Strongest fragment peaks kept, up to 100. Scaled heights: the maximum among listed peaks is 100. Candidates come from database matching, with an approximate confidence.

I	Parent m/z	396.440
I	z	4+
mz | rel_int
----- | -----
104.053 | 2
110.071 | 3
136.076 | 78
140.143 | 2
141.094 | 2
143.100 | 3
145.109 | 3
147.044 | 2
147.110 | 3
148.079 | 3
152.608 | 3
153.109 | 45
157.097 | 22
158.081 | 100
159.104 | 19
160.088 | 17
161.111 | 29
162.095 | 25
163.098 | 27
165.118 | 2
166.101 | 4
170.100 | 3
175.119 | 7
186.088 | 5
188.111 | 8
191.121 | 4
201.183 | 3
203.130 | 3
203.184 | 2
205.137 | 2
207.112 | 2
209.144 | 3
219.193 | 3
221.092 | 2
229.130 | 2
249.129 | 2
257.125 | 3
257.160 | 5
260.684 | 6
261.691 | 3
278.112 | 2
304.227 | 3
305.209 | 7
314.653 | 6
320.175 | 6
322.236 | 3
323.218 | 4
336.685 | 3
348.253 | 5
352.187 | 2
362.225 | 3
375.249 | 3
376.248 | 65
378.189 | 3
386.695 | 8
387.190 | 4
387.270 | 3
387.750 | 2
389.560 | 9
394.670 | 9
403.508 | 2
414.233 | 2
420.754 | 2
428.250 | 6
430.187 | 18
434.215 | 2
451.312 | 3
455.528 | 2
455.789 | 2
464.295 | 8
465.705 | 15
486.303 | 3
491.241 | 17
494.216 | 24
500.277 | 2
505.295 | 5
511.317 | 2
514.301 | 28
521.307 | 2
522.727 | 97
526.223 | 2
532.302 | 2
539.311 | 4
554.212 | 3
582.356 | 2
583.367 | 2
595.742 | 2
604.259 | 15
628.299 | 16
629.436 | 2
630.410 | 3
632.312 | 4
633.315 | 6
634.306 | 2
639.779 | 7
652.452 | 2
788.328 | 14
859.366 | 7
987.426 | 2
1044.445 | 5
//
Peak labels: {"y1+": 175.119, "y3+": 434.215, "y4+": 491.241, "y5+": 628.299, "y5++": 314.653, "y6+": 788.328, "y6++": 394.670, "y7+": 859.366, "y7++": 430.187, "y8++": 465.705, "y9+": 987.426, "y9++": 494.216, "y10+": 1044.445, "y10++": 522.727, "y11++": 604.259, "b1+": 376.248, "b2+": 539.311, "y2-NH3+": 257.160, "y11-NH3++": 595.742, "b2-H2O+": 521.307, "a1+": 348.253, "a2+": 511.317, "GGA internal": 186.088, "YG internal": 221.092, "GGAA internal": 257.125, "YGG internal": 278.112, "imm H": 110.071, "imm Y": 136.076}
Peptide call: [iTRAQ8plex]-AYGGAAC[Carbamidomethyl]HGC[Carbamidomethyl]VR (confidence 0.90)
Mods: an iTRAQ 8-plex tag on the N-terminus, carbamidomethylation on C7 and carbamidomethylation on C10 | Bond coverage: 10 of 11 | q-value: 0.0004 | Protein: 60S ribosomal protein L34 (PTTT1_LOCUS48742, A0A8J9SEQ3) | Position in protein: 77-88 | Precursor neutral mass: 1581.731 Da | Order not fixed by the main ion series: C10-V11

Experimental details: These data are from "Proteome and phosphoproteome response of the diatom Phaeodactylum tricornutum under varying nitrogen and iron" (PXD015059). The sample analysed here came from Phaeodactylum tricornutum. The diatom Phaeodactylum tricornutum was grown under varying iron levels over a diel cycle, or under short-term nitrogen changes with different nitrogen sources. The proteome and phosphoproteome were profiled with iTRAQ labelling to find phosphorylation changes tied to nutrient status. Digest: trypsin. Run on LTQ Orbitrap Velos.